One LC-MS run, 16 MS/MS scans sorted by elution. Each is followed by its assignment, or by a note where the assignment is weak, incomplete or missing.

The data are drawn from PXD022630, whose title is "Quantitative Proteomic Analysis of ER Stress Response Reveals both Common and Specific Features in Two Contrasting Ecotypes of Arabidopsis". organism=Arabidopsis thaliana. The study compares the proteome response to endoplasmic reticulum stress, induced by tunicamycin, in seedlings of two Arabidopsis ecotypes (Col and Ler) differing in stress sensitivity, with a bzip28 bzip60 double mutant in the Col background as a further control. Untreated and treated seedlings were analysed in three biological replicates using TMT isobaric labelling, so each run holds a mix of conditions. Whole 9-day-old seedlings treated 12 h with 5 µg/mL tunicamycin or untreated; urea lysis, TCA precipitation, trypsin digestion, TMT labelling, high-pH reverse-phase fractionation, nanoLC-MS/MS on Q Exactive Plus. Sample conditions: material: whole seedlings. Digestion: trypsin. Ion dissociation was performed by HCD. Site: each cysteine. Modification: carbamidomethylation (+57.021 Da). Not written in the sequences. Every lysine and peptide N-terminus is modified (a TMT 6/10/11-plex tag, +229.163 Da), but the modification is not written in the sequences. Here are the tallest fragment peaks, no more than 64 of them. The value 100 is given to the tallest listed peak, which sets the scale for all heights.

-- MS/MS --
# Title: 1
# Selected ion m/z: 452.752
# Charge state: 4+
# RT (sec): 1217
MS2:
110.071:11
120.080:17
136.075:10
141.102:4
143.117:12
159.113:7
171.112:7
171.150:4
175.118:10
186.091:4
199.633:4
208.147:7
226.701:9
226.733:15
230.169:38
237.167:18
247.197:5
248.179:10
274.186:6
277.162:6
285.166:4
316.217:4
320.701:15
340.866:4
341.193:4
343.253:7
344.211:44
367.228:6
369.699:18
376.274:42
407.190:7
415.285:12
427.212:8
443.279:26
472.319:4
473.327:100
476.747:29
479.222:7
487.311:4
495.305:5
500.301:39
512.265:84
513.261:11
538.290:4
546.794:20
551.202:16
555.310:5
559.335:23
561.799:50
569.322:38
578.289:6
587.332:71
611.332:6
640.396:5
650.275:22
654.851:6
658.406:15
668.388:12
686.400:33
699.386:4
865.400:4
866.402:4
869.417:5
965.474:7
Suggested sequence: NVGSVVAVDQDPK with a sodium ion in place of a proton (+21.982 Da) (unlocalised) [highly likely]
Peak labels: [(143.117, "internal VA-CO"), (171.112, "internal VA"), (230.169, "whole tag"), (237.167, "y2++"), (316.217, "a1"), (344.211, "b1"), (376.274, "y1"), (407.190, "internal VAVD(na)"), (415.285, "a2"), (427.212, "y5++"), (443.279, "b2"), (473.327, "y2"), (476.747, "y6++"), (500.301, "b3"), (512.265, "y7++"), (559.335, "a4"), (561.799, "y8++"), (569.322, "b4-H2O"), (587.332, "b4"), (611.332, "y9++"), (654.851, "y10++"), (658.406, "a5"), (668.388, "b5-H2O"), (686.400, "b5"), (699.386, "y4-NH3")]

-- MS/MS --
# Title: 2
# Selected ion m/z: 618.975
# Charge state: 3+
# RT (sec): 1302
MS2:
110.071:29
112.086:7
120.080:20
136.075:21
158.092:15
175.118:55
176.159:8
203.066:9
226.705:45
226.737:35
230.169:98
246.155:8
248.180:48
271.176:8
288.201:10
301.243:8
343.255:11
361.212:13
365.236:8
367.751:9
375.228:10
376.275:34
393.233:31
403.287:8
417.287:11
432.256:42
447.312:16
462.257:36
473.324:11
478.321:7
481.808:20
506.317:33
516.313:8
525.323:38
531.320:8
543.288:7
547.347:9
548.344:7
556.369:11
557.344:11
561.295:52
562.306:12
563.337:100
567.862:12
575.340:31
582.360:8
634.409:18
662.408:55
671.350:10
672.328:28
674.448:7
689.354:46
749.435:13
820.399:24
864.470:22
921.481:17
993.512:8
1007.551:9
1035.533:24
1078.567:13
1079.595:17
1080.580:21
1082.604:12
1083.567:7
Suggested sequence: YLGVSN(deam)GNMQEGSLR [almost certain]
Molecular formula: C75[13C]4H128N21[15N]O27S | Calculated mass: 1853.9145 Da | Share of listed intensity explained: 56%
Peak labels: [(112.086, "imm R-NH3"), (136.075, "imm Y"), (158.092, "y1-NH3"), (175.118, "y1"), (203.066, "internal SN(deam)"), (230.169, "whole tag"), (271.176, "y2-NH3"), (288.201, "y2"), (365.236, "a1"), (375.228, "y3"), (393.233, "b1"), (432.256, "y4"), (478.321, "a2"), (506.317, "b2"), (543.288, "y5-H2O"), (561.295, "y5"), (562.306, "y5 iso1"), (563.337, "b3"), (634.409, "a4"), (662.408, "b4"), (671.350, "y6-H2O"), (672.328, "y6-NH3"), (689.354, "y6"), (749.435, "b5"), (820.399, "y7"), (864.470, "b6"), (921.481, "b7"), (1035.533, "b8")]

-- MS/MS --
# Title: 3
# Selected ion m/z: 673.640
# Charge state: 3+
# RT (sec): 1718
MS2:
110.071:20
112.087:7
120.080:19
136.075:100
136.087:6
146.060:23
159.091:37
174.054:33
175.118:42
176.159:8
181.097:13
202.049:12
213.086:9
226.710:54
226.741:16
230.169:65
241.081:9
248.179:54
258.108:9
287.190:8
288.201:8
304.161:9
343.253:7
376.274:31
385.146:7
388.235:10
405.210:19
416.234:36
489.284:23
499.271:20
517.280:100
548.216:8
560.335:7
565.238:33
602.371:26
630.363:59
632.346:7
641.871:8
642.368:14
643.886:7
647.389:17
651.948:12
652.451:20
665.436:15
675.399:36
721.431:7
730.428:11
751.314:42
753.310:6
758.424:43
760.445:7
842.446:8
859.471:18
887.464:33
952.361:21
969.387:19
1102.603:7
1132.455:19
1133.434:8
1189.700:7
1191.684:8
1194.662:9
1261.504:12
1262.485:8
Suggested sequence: GETLQEYW(diox)WCTER [highly likely]
Molecular formula: C86[13C]4H128N21[15N]O29S | Calculated mass: 2017.9043 Da | Share of listed intensity explained: 60%
Peak labels: [(112.087, "imm R-NH3"), (136.075, "imm Y"), (159.091, "imm W"), (175.118, "y1"), (230.169, "whole tag"), (258.108, "internal QE"), (287.190, "b1"), (304.161, "y2"), (388.235, "a2"), (405.210, "y3"), (416.234, "b2"), (489.284, "a3"), (499.271, "b3-H2O"), (517.280, "b3"), (548.216, "y4-NH3"), (565.238, "y4"), (602.371, "a4"), (630.363, "b4"), (730.428, "a5"), (751.314, "y5"), (758.424, "b5"), (859.471, "a6"), (887.464, "b6"), (952.361, "y6-NH3"), (969.387, "y6"), (1132.455, "y7"), (1261.504, "y8")]

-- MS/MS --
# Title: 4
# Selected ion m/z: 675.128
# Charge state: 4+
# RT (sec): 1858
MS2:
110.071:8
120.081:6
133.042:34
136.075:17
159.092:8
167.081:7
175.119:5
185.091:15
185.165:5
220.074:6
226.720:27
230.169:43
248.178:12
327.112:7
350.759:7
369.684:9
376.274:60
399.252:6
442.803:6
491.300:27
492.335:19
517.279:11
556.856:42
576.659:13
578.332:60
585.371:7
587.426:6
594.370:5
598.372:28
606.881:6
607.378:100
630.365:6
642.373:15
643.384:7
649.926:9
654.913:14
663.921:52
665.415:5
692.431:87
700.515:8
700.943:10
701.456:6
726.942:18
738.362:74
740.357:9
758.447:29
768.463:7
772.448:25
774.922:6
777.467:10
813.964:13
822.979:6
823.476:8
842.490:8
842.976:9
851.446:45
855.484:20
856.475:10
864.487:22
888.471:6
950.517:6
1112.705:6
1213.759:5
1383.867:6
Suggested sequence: KLPSVETLGCTTVICSDK isolated at M+2 [almost certain]
Molecular formula: C108[13C]12H206N25[15N]3O36S2 | Calculated mass: 2694.4905 Da | Share of listed intensity explained: 71%
Peak labels: [(133.042, "imm C(cam)"), (167.081, "internal PS-H2O"), (185.091, "internal PS"), (230.169, "whole tag"), (350.759, "b2++"), (369.684, "y4++"), (376.274, "y1"), (442.803, "b4++"), (491.300, "y2"), (492.335, "b5++"), (517.279, "y7-H2O++"), (556.856, "b6++"), (578.332, "y3"), (587.426, "b1"), (598.372, "b7-H2O++"), (607.378, "b7++"), (654.913, "b8-H2O++"), (663.921, "b8++"), (692.431, "b9++"), (700.515, "b2"), (738.362, "y4"), (772.448, "b10++"), (813.964, "b11-H2O++"), (851.446, "y5"), (864.487, "b12-H2O++"), (950.517, "y6"), (1112.705, "b6"), (1213.759, "b7"), (1383.867, "b9")]

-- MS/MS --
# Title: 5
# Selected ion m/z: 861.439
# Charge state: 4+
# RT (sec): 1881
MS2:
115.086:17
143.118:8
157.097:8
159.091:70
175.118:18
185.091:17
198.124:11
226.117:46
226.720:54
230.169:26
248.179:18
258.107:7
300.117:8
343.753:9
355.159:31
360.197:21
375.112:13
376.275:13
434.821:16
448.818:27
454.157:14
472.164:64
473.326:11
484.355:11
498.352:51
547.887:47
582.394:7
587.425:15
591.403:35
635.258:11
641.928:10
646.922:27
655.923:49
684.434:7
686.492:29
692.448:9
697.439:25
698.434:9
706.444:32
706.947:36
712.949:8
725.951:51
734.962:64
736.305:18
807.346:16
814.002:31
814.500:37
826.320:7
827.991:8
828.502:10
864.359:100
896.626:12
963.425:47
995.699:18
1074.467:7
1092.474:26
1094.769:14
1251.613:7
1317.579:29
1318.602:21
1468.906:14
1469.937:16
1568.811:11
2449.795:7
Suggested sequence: KVPIVVSETGWPSNGDPQEVGATCDNAR isolated at M+1 [highly likely] or KVPIVVSETGWPSN(deam)GDPQEVGATCDNAR [less likely]
Molecular formula: C142[13C]8H239N39[15N]2O49S | Calculated mass: 3440.7400 Da | Share of listed intensity explained: 72%
Peak labels, assuming the first: [(157.097, "internal VG"), (159.091, "imm W"), (175.118, "y1"), (185.091, "internal PS"), (198.124, "internal PQ-CO"), (226.117, "internal PQ"), (230.169, "whole tag"), (258.107, "internal QE"), (343.753, "b2++"), (355.159, "internal PQE"), (360.197, "y3"), (448.818, "b4++"), (498.352, "b5++"), (547.887, "b6++"), (582.394, "b7-H2O++"), (587.425, "b1"), (591.403, "b7++"), (635.258, "y5"), (646.922, "b8-H2O++"), (655.923, "b8++"), (686.492, "b2"), (697.439, "b9-H2O++"), (706.444, "b9++"), (706.947, "b9++ iso1"), (725.951, "b10-H2O++"), (734.962, "b10++"), (736.305, "y6"), (827.991, "b11++"), (828.502, "b11++ iso1"), (864.359, "y8"), (896.626, "b4"), (963.425, "y9"), (995.699, "b5"), (1074.467, "y10-H2O"), (1092.474, "y10"), (1094.769, "b6"), (1317.579, "y12"), (1318.602, "y12 iso1"), (1468.906, "b10")]

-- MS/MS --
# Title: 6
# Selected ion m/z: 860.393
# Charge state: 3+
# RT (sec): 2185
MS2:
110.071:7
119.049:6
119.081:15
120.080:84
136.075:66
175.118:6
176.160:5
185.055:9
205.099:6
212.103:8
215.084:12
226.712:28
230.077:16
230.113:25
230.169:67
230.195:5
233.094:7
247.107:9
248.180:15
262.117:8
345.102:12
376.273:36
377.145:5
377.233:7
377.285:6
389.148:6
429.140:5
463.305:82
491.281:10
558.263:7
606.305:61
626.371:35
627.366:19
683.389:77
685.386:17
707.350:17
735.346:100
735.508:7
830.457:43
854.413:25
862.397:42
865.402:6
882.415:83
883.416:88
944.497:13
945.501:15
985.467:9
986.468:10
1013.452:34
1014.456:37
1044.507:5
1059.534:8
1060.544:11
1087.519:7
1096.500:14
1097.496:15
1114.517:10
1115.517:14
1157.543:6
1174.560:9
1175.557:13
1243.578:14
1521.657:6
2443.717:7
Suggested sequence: FNDEFMTQYDNN(deam)FGYSK [about even] or FNDEFMTQYDN(deam)NFGYSK [about even]
Peak labels, assuming the first: [(120.080, "imm F"), (136.075, "imm Y"), (205.099, "internal FG"), (212.103, "internal TQ-H2O"), (215.084, "internal MT-H2O"), (230.077, "internal ND"), (230.113, "internal TQ"), (230.169, "whole tag"), (233.094, "internal MT"), (345.102, "internal DNN(deam)"), (376.273, "y1"), (377.145, "internal NN(deam)F"), (377.233, "b1"), (463.305, "y2"), (491.281, "b2"), (606.305, "b3"), (626.371, "y3"), (627.366, "y3 iso1"), (683.389, "y4"), (707.350, "a4"), (735.346, "b4"), (830.457, "y5"), (854.413, "a5"), (865.402, "b5-NH3"), (882.415, "b5"), (883.416, "b5 iso1"), (985.467, "a6"), (986.468, "a6 iso1"), (1013.452, "b6"), (1014.456, "b6 iso1"), (1059.534, "y7"), (1096.500, "b7-H2O"), (1097.496, "b7-H2O iso1"), (1114.517, "b7"), (1157.543, "y8-NH3"), (1174.560, "y8")]

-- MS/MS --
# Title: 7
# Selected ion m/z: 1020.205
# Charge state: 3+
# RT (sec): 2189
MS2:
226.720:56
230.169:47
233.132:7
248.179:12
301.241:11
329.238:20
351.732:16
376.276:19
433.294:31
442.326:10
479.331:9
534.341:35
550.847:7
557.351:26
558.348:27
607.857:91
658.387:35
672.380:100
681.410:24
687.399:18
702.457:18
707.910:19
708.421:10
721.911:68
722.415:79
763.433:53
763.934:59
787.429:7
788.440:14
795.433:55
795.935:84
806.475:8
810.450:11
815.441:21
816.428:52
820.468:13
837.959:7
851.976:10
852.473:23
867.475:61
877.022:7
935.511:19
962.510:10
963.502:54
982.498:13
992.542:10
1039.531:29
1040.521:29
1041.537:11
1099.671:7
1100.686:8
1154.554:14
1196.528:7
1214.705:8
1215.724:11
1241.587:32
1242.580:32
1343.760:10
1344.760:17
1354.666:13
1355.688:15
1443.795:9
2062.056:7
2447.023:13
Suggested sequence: KDLGINDEVM(ox)LLSDGN(deam)GEFTGK isolated at M+2 [highly likely]
Molecular formula: C124[13C]12H221N28[15N]3O45S | Calculated mass: 3055.5992 Da | Share of listed intensity explained: 61%
Peak labels: [(230.169, "whole tag"), (351.732, "b2++"), (376.276, "y1"), (433.294, "y2"), (534.341, "y3"), (607.857, "b7++"), (672.380, "b8++"), (681.410, "y4"), (702.457, "b2"), (721.911, "b9++"), (722.415, "b9++ iso1"), (795.433, "b10++"), (795.935, "b10++ iso1"), (810.450, "y5"), (851.976, "b11++"), (852.473, "b11++ iso1"), (867.475, "y6"), (982.498, "y7"), (1039.531, "y8"), (1040.521, "y8 iso1"), (1041.537, "y8 iso2"), (1099.671, "b6"), (1100.686, "b6 iso1"), (1154.554, "y9"), (1214.705, "b7"), (1215.724, "b7 iso1"), (1241.587, "y10"), (1242.580, "y10 iso1"), (1343.760, "b8"), (1344.760, "b8 iso1"), (1354.666, "y11"), (1355.688, "y11 iso1")]

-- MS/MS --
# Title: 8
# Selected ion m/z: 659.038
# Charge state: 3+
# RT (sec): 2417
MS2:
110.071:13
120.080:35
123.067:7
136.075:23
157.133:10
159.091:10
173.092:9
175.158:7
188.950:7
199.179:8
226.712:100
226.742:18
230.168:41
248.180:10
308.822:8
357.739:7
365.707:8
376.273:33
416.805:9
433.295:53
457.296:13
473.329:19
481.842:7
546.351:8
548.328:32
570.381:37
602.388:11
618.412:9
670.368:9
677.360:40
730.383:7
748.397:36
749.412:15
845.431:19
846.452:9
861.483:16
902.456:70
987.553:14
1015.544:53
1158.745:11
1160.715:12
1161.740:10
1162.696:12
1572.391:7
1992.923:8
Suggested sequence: NLICN(deam)GLVLAEDGK [highly likely]
Molecular formula: C80[13C]8H149N19[15N]2O27S | Calculated mass: 1974.0862 Da | Share of listed intensity explained: 54%
Peak labels: [(230.168, "whole tag"), (365.707, "y5-H2O++"), (376.273, "y1"), (433.295, "y2"), (457.296, "b2"), (548.328, "y3"), (570.381, "b3"), (677.360, "y4"), (748.397, "y5"), (749.412, "y5 iso1"), (845.431, "b5"), (861.483, "y6"), (902.456, "b6"), (987.553, "a7"), (1015.544, "b7")]

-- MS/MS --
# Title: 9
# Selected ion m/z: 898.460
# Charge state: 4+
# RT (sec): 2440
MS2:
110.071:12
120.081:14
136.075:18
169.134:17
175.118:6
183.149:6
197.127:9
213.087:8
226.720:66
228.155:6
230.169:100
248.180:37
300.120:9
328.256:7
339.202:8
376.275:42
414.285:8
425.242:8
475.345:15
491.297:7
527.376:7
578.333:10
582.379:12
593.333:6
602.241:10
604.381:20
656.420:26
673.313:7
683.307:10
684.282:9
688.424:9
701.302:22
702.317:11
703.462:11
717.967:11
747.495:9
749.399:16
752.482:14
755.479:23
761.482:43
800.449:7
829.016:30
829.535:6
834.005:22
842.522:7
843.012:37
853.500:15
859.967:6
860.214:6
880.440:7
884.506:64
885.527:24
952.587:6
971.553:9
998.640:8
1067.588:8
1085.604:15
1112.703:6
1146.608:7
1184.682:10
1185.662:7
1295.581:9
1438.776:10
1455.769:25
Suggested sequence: ALLEVESNVPIQQQQLLYN(deam)GNEMGNSDK [more likely than not] or ALLEVESNVPIQQQQLLYNGN(deam)EMGNSDK [less likely]
Peak labels, assuming the first: [(136.075, "imm Y"), (230.169, "whole tag"), (339.202, "internal PIQ"), (376.275, "y1"), (414.285, "b2"), (491.297, "y2"), (527.376, "b3"), (578.333, "y3"), (656.420, "b4"), (749.399, "y5"), (755.479, "b5"), (880.440, "y6"), (884.506, "b6"), (971.553, "b7"), (1067.588, "b8-H2O"), (1085.604, "b8"), (1184.682, "b9"), (1295.581, "y10")]

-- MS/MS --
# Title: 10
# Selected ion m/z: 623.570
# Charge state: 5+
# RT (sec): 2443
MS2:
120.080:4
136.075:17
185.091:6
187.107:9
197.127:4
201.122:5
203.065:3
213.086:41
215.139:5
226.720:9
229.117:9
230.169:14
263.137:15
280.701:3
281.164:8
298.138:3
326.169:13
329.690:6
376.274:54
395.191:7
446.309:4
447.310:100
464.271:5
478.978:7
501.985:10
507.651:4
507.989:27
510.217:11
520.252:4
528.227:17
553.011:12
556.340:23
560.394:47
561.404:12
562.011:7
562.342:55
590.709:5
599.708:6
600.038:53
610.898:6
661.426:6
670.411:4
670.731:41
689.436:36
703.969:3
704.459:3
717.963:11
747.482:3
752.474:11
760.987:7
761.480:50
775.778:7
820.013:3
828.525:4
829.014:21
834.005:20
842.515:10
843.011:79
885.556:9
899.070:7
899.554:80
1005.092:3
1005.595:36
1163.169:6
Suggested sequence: KKFETLSYLPDLSDVELAK isolated at M+1 [almost certain]
Molecular formula: C133[13C]16H242N26[15N]4O40 | Calculated mass: 3111.8243 Da | Share of listed intensity explained: 80%
Peak labels: [(120.080, "imm F"), (136.075, "imm Y"), (185.091, "internal PD-CO"), (197.127, "internal TL-H2O"), (201.122, "internal LS"), (203.065, "internal SD"), (213.086, "internal PD"), (215.139, "internal TL"), (229.117, "internal DL"), (230.169, "whole tag"), (280.701, "y3++"), (326.169, "internal LPD"), (376.274, "y1"), (447.310, "y2"), (478.978, "b6+++"), (507.989, "b7+++"), (528.227, "internal PDLSD"), (560.394, "y3"), (561.404, "y3 iso1"), (562.342, "b8+++"), (600.038, "b9+++"), (610.898, "b4++"), (661.426, "b5++"), (670.731, "b11+++"), (689.436, "y4"), (717.963, "b6++"), (752.474, "b7-H2O++"), (761.480, "b7++"), (775.778, "b14+++"), (834.005, "b8-H2O++"), (843.011, "b8++"), (899.554, "b9++"), (1005.595, "b11++"), (1163.169, "b14++")]

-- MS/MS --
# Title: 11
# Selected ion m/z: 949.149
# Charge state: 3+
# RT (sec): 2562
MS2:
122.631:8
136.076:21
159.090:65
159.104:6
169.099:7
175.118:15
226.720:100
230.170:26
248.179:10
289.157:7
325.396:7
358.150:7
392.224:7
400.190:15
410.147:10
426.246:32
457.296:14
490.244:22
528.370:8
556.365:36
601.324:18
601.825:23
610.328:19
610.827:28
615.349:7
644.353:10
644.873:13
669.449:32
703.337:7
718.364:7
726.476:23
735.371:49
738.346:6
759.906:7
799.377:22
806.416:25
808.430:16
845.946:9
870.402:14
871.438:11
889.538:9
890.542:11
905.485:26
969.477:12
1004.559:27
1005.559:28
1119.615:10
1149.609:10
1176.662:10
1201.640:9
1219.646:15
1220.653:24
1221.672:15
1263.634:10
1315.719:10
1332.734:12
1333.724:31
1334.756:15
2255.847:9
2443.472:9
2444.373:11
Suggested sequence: IGGVIGYDNTLWN(deam)GSVVAPPDAPM(ox)R [more likely than not] or IGGVIGYDNTLWNGSVVAPPDAPM(ox)R isolated at M+1 [less likely] or IGGVIGYDN(deam)TLWNGSVVAPPDAPM(ox)R [less likely]
Peak labels, assuming the first: [(136.076, "imm Y"), (159.090, "imm W"), (175.118, "y1"), (230.170, "whole tag"), (400.190, "y7++"), (426.246, "y4-CH4SO"), (457.296, "b3"), (490.244, "y4"), (528.370, "a4"), (556.365, "b4"), (669.449, "b5"), (726.476, "b6"), (735.371, "y7-CH4SO"), (799.377, "y7"), (806.416, "y8-CH4SO"), (870.402, "y8"), (889.538, "b7"), (890.542, "b7 iso1"), (905.485, "y9-CH4SO"), (969.477, "y9"), (1004.559, "b8"), (1005.559, "b8 iso1"), (1201.640, "b10-H2O"), (1219.646, "b10"), (1263.634, "y13-CH4SO"), (1315.719, "b11-NH3"), (1332.734, "b11")]

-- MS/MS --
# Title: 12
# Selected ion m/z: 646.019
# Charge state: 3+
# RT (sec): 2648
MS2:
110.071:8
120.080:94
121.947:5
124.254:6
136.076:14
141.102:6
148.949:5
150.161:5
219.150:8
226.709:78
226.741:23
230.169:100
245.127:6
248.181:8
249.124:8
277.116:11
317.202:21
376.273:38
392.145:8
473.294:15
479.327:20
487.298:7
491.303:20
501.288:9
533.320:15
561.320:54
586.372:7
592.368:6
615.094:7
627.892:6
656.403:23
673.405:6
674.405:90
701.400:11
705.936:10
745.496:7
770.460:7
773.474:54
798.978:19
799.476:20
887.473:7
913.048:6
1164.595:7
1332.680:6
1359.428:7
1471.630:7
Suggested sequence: SPFIVFEDADID(-h2o)K [about even] or SPFIVFEDAD(-h2o)IDK [less likely]
Peak labels, assuming the first: [(120.080, "imm F"), (230.169, "whole tag"), (245.127, "internal PF"), (249.124, "internal FE-CO"), (277.116, "internal FE"), (317.202, "b1"), (376.273, "y1"), (392.145, "internal FED"), (473.294, "y2"), (533.320, "a3"), (561.320, "b3"), (586.372, "y3"), (656.403, "b4-H2O"), (674.405, "b4"), (701.400, "y4"), (773.474, "b5"), (887.473, "y6"), (1164.595, "b8"), (1332.680, "b10-H2O")]

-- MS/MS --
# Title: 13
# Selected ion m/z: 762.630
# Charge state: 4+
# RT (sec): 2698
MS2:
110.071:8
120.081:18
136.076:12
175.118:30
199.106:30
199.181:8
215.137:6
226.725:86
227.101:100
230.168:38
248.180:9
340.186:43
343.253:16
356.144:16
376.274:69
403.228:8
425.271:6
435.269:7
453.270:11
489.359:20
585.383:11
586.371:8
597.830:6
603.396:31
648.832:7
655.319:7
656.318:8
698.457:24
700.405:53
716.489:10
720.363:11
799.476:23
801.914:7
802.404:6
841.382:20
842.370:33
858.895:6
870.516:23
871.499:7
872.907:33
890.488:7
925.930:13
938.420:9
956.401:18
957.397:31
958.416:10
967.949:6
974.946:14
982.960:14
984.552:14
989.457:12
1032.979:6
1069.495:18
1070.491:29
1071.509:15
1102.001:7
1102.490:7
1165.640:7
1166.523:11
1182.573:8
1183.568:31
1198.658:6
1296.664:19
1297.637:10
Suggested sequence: LLEDVANVDCSYNMTPEELNIK, carrying a sodium ion in place of a proton (+21.982 Da) at an undetermined site [highly likely]
Peak labels: [(136.076, "imm Y"), (230.168, "whole tag"), (343.253, "b1"), (376.274, "y1"), (489.359, "y2"), (585.383, "b3"), (586.371, "y3-NH3"), (597.830, "y8++"), (603.396, "y3"), (700.405, "b4"), (716.489, "y4"), (720.363, "y10++"), (799.476, "b5"), (801.914, "y11++"), (802.404, "y11++ iso1"), (870.516, "b6"), (982.960, "y14++"), (984.552, "b7"), (1198.658, "b9")]

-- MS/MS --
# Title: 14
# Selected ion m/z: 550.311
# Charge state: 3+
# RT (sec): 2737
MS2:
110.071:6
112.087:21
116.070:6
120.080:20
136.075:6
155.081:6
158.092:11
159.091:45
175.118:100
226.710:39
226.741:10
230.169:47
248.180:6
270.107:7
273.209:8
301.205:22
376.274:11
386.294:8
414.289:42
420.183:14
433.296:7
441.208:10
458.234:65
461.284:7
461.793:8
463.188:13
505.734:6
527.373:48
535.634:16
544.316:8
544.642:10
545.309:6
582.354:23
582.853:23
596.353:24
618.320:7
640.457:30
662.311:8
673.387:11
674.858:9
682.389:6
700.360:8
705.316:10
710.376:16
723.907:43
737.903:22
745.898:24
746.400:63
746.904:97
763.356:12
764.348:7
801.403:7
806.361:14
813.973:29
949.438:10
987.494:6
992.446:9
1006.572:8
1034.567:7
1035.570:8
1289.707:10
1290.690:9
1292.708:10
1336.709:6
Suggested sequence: unassigned

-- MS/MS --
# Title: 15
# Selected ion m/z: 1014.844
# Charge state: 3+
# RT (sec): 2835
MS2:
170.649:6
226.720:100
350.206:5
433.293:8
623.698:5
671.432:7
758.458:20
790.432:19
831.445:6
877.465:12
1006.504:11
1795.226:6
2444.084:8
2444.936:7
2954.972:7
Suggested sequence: GLGLTSPFSGEEGLTEMVESPEMGK isolated at M+2 [highly likely]
Molecular formula: C126[13C]8H216N28[15N]2O45S2 | Calculated mass: 3039.5186 Da | Share of listed intensity explained: 34%
Peak labels: [(433.293, "y2"), (671.432, "b5"), (758.458, "b6"), (790.432, "y5"), (877.465, "y6"), (1006.504, "y7")]

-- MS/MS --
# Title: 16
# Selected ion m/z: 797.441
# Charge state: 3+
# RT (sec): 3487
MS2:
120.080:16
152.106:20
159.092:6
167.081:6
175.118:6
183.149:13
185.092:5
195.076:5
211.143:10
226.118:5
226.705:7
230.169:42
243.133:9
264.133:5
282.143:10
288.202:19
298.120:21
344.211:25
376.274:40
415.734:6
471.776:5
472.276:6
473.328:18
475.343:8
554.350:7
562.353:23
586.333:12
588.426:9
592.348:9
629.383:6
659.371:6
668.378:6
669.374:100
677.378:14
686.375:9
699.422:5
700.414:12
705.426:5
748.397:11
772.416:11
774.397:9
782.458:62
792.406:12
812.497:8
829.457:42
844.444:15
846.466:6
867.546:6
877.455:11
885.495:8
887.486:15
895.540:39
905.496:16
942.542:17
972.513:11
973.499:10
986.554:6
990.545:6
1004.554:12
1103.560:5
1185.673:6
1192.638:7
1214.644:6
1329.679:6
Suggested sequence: unknown